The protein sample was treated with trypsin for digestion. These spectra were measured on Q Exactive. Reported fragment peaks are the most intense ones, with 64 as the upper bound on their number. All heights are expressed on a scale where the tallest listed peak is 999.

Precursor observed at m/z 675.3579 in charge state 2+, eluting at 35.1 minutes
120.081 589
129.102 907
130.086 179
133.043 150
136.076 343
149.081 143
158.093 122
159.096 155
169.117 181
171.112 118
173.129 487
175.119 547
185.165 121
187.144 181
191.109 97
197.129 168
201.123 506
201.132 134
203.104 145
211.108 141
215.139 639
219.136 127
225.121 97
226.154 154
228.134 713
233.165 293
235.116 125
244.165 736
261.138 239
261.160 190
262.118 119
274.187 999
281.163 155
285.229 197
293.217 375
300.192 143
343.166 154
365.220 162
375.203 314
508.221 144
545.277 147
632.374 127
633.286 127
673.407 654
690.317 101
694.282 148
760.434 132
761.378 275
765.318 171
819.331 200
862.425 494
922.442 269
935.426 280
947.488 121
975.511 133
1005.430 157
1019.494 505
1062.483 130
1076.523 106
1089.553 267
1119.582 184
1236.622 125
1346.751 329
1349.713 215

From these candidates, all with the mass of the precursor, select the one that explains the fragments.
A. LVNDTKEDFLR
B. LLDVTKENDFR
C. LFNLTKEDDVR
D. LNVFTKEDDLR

LFNLTKEDDVR (C). The b and y ions that match come to 2 for A, 2 for B, 12 for C and 4 for D.

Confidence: confident
Fragment annotation:
* 120.081 = immonium F
* 158.093 = y1-NH3
* 175.119 = y1
* 233.165 = a2
* 261.160 = b2
* 274.187 = y2
* 375.203 = b3
* 545.277 = y9++
* 633.286 = y5
* 761.378 = y6
* 862.425 = y7
* 975.511 = y8
* 1076.523 = b9
* 1089.553 = y9
* 1236.622 = y10
* 1349.713 = prec